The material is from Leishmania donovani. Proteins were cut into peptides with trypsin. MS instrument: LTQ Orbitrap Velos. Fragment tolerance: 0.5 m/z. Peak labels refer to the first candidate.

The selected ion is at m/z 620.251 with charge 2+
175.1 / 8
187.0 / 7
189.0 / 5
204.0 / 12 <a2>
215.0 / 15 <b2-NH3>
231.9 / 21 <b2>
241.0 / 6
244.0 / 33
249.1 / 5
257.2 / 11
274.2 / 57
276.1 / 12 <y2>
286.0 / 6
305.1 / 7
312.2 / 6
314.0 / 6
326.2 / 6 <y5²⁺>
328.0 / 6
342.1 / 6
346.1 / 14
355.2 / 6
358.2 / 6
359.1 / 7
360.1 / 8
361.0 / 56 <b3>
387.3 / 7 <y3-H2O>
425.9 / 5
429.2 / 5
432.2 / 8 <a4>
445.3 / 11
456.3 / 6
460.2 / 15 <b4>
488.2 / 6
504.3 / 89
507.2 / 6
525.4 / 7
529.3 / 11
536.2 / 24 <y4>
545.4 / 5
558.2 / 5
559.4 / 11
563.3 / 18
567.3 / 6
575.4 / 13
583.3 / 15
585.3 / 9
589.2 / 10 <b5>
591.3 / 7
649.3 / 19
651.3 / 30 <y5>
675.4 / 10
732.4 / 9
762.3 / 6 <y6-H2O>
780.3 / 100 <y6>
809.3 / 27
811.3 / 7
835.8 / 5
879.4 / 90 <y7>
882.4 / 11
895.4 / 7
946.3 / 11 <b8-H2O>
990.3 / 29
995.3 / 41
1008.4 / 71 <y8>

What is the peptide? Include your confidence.
C(cam)AEVEDMEEK
P(correct): 0.99

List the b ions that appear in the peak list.
b2, b3, b4 and b5.